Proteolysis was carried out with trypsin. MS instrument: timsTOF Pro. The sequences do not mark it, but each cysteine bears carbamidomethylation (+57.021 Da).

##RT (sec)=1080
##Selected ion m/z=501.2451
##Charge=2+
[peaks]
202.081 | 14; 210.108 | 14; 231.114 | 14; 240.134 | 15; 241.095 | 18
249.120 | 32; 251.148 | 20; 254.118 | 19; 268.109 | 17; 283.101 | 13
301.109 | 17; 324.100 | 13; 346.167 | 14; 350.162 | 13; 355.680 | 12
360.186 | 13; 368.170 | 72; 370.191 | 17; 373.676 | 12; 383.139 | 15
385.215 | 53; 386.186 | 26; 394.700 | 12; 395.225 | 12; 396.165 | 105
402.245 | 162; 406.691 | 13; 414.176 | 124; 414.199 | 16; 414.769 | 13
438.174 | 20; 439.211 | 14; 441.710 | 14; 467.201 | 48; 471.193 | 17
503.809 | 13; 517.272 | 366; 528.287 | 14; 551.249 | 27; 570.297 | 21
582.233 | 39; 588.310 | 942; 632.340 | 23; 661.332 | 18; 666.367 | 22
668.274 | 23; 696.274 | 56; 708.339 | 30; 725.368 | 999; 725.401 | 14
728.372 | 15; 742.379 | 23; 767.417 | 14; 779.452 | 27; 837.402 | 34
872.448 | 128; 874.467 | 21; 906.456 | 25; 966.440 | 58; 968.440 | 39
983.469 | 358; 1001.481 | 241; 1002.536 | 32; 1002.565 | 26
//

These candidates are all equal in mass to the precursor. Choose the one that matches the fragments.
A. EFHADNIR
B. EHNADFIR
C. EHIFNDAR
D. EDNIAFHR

A fits best. Matches (b and y ions) = 5 for A, 1 for B, 1 for C and 1 for D.

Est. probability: 99%
Ion assignments: 249.120 = a(2), 385.215 = y(3)-NH3, 386.186 = a(3), 396.165 = b(3)-H2O, 402.245 = y(3), 414.176 = b(3), 414.199 = int(ADNI), 438.174 = int(HADN), 467.201 = b(4)-H2O, 517.272 = y(4), 570.297 = y(5)-H2O, 582.233 = b(5)-H2O, 588.310 = y(5), 696.274 = b(6)-H2O, 708.339 = y(6)-NH3, 725.368 = y(6), 1001.481 = parent